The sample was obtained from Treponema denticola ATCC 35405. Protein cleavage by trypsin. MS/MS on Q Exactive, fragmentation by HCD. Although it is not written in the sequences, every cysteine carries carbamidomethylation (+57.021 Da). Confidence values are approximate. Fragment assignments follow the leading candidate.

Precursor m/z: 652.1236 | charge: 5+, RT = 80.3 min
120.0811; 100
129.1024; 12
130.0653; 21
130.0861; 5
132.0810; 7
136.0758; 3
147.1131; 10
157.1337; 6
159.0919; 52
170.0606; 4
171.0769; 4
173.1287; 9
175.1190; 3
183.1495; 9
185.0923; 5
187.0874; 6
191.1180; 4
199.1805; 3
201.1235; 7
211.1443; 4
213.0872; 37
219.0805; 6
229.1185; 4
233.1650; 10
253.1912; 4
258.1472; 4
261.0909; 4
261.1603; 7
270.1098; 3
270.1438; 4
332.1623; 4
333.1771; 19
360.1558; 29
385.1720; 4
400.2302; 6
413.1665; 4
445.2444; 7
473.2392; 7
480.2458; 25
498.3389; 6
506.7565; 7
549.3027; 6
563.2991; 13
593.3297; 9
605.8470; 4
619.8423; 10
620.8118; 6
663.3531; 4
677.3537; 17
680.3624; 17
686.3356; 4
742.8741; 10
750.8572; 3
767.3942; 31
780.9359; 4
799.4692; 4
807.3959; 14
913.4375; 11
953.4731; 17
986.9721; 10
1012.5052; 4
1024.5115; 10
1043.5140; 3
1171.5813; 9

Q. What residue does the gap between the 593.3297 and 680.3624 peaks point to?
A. The residue matching the gap of 87.0327 is serine (S), residue mass 87.0320.

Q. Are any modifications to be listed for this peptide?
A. No, none to report.

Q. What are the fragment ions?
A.
120.08	Imm-F
129.10	y1-H2O
130.09	y1-NH3
147.11	y1
159.09	Imm-W
173.13	int(SL-CO)
185.09	int(PD-CO)
201.12	int(SL)
213.09	int(PD)
229.12	int(ID)
233.17	int(FI-CO)
258.15	y2-H2O
261.09	int(ME)
261.16	int(FI)
333.18	y3
360.16	int(PDF)
400.23	b3
473.24	int(PDFI)
480.25	y4
506.76	b8 2+
563.30	b9 2+
593.33	y5
619.84	b10 2+
677.35	b11 2+
680.36	y6
742.87	b12 2+
767.39	y7
807.40	b13 2+
913.44	b15 2+
953.47	y8
986.97	b16 2+
1012.51	b8
1024.51	y9
1043.51	b17 2+
1171.58	y10

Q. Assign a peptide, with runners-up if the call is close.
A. DKRPEKEEIIDMEPDFIFAWSSLFGEK [0.99]

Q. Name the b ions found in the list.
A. b3, b8, b9, b10, b11, b12, b13, b15, b16 and b17.

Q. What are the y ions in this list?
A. y1, y3, y4, y5, y6, y7, y8, y9 and y10.